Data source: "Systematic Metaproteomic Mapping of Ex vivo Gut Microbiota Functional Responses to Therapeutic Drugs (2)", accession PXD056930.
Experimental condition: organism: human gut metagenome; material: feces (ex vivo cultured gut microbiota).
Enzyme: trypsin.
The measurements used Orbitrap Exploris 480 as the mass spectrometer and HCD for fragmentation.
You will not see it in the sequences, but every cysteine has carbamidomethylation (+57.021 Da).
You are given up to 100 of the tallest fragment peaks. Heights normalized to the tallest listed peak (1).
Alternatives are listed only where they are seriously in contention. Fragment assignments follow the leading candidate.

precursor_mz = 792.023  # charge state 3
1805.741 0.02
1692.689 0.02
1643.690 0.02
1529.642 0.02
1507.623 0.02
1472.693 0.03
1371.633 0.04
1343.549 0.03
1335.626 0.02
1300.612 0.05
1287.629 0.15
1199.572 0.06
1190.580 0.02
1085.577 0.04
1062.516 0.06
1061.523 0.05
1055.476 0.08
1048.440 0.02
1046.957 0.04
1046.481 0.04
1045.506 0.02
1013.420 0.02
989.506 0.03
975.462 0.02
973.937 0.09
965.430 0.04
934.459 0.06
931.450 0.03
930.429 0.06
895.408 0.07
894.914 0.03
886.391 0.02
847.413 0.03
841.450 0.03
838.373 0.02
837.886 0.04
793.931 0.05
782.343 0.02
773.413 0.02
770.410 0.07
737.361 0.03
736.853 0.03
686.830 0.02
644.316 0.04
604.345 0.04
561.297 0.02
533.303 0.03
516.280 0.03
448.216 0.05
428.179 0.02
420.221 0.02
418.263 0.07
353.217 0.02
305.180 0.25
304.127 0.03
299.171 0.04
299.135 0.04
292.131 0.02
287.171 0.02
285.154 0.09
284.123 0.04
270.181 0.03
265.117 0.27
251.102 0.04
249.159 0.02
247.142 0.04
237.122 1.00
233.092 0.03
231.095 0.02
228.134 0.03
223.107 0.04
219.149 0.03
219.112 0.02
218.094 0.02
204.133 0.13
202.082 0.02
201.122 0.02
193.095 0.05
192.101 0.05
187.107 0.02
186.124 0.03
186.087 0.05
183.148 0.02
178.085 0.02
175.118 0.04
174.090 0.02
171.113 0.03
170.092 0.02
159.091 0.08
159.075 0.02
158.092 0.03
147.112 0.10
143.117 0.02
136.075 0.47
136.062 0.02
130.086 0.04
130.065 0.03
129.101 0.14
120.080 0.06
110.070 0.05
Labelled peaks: 110.070: imm. H, 129.101: y1-H2O, 130.086: y1-NH3, 136.075: imm. Y, 147.112: y1, 158.092: int. AN-CO, 159.075: int. SA, 159.091: imm. W, 186.087: int. AN, 186.124: y2-H2O, 187.107: y2-NH3, 201.122: y4-NH3^2, 202.082: int. NS, 204.133: y2, 223.107: int. YS-CO, 233.092: int. YS-H2O, 237.122: a2, 251.102: int. YS, 265.117: b2, 287.171: y3-H2O, 305.180: y3, 418.263: y4, 428.179: b3, 604.345: y5, 736.853: y13^2, 737.361: y13^2+i, 837.886: y15^2, 847.413: y7, 886.391: y16-NH3^2, 894.914: y16^2, 895.408: y16^2+i, 930.429: y17^2, 934.459: y8, 965.430: y18-NH3^2, 973.937: y18^2, 1046.957: y19-NH3^2, 1055.476: y19^2, 1062.516: y9, 1199.572: y10, 1300.612: y11, 1472.693: y13
Peptide candidates: {"TYYSANSDTATHQSNEWITGK": "confident"}
Mods: none
Molecular formula: C102H148N28O38
Calculated monoisotopic mass: 2373.0509 Da